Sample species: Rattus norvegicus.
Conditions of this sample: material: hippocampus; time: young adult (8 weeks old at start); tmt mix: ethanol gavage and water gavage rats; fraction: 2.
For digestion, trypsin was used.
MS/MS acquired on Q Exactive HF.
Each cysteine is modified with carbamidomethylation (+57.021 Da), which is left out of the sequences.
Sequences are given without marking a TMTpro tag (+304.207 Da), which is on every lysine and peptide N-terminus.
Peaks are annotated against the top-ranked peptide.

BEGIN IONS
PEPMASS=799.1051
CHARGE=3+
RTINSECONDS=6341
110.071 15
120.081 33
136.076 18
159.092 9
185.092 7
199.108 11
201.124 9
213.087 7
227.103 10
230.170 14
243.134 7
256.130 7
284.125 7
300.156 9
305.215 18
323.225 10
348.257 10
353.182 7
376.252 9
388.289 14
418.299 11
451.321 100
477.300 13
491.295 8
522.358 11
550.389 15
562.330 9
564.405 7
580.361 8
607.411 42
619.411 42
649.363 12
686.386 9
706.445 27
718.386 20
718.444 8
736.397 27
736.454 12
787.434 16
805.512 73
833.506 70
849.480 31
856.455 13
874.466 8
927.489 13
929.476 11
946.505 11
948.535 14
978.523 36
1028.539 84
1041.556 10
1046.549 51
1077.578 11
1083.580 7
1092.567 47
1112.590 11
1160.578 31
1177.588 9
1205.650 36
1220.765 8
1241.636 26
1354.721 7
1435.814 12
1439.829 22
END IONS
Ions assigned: 451.321: y1 +K; 550.389: y2 +V; 607.411: y3 +G; 736.454: y4 +E; 833.506: y5 +P; 948.535: y6 +D; 1077.578: y7 +E; 491.295: b1 +W; 562.330: b2 +A; 649.363: b3 +S; 736.397: b4 +S; 849.480: b5 +L; 978.523: b6 +E; 1092.567: b7 +N; 1205.650: b8 +L; 718.444: y4-H2O; 718.386: b4-H2O; 284.125: int. PEG; 159.092: imm. W; 305.215: whole tag
Rank 1: WASSLENLLEDPEGVK [0.99]
Molecular formula: C95[13C]14H173N21[15N]4O34
Matched intensity: 41%
Bonds covered: 15 of 15
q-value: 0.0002
Taxon: Rattus norvegicus
Observed mass: 2394.293 Da
Stretches of unproven order: none